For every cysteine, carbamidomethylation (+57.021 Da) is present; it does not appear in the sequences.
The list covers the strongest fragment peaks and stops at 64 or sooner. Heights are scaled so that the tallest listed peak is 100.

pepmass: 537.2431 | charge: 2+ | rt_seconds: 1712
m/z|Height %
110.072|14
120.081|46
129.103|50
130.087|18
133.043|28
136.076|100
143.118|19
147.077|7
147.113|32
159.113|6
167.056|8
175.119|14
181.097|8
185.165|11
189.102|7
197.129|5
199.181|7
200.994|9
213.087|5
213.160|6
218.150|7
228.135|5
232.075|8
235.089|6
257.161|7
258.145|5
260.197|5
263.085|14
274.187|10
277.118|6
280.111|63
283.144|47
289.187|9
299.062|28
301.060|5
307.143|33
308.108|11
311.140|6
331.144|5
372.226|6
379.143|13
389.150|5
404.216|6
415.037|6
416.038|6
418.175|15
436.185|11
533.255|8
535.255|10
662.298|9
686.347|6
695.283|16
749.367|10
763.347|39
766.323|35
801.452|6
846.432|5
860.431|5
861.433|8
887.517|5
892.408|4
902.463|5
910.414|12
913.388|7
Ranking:
1) YFTEEDAAK 0.99
Theoretical neutral mass: 1072.4713 Da; Precursor error: +0.3 ppm; Matched intensity: 42%; Bonds covered: 8 of 8; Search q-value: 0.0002; Taxon: Tenebrio molitor
Ions assigned: imm(F) 120.081; y1-H2O 129.103; y1-NH3 130.087; imm(Y) 136.076; y1 147.113; y2 218.150; a2 283.144; y3 289.187; b2 311.140; y4 404.216; y5 533.255; y6 662.298; y7 763.347; y8-H2O 892.408; y8 910.414
Likely also present: CFACVECK/2 at m/z 537.21, with y2 307.143; b2 308.108; b3 379.143; y3 436.185; y4 535.255; y5 695.283; y6 766.323; y7 913.388

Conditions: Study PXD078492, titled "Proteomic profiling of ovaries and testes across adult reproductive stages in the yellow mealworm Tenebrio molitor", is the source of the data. The sample derives from Tenebrio molitor. The sample: material: ovary; time: 1 days post-eclosion. The proteins underwent trypsin digestion. For these measurements the instrument was Q Exactive HF and fragmentation was done by HCD.